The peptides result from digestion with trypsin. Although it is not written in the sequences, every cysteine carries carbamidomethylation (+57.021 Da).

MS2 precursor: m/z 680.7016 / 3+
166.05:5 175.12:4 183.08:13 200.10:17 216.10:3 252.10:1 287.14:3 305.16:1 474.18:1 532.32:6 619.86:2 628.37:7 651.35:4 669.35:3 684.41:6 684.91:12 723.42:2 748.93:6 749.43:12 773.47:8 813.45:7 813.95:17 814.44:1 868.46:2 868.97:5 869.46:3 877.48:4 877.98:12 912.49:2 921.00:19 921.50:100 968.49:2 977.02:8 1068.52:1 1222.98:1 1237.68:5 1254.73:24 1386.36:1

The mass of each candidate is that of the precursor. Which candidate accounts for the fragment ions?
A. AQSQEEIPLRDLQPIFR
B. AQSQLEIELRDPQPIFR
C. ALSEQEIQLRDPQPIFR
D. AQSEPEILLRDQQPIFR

Best fit: A

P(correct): 99%
Explained peaks: 175.12 y1, 183.08 b2-NH3, 200.10 b2, 287.14 b3, 305.16 y2-NH3, 474.18 int SQEE, 532.32 y4, 684.41 y11^2+, 723.42 int PLRDLQ, 748.93 y12^2+, 773.47 y6, 813.45 y13^2+, 868.97 y14-NH3^2+, 877.48 y14^2+, 912.49 y15-NH3^2+, 921.00 y15^2+, 1254.73 y10